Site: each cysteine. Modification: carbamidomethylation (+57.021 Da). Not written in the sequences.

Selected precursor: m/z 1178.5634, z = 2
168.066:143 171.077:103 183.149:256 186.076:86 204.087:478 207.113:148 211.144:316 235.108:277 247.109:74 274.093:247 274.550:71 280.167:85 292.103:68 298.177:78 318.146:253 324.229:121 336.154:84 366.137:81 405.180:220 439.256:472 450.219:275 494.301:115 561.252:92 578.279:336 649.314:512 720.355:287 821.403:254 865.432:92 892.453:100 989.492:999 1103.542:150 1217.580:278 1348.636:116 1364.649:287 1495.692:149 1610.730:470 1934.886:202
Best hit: AYTSPLIDMFNNPATAAQSSEK (0.99)
Chemical formula: C102H158N26O36S
Error: +3.0 ppm
From protein: BAR/IMD domain-containing adapter protein 2-like 1 (Baiap2l1, Q9DBJ3)
Location: 292-313
Protein's organism: Mus musculus
Explained peaks:
168.066 143 none
171.077 103 none
183.149 256 internal-PL-CO
186.076 86 none
204.087 478 none
207.113 148 a2
211.144 316 internal-PL
235.108 277 b2
247.109 74 none
274.093 247 none
274.550 71 none
280.167 85 internal-SPL-H2O
292.103 68 none
298.177 78 internal-SPL
318.146 253 b3-H2O
324.229 121 internal-PLI
336.154 84 b3
366.137 81 none
405.180 220 b4-H2O
439.256 472 internal-PLID
450.219 275 y4
494.301 115 none
561.252 92 y5-NH3
578.279 336 y5
649.314 512 y6
720.355 287 y7
821.403 254 y8
865.432 92 none
892.453 100 y9
989.492 999 y10
1103.542 150 y11
1217.580 278 y12
1348.636 116 none
1364.649 287 y13
1495.692 149 y14
1610.730 470 y15
1934.886 202 none

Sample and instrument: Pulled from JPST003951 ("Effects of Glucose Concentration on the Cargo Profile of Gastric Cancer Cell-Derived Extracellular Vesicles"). The material is from Mus musculus. Recorded for this sample: strain: GAN-KP gastric cancer cells; material: extracellular vesicles from conditioned medium. Digestion: trypsin. Data acquired on Q Exactive.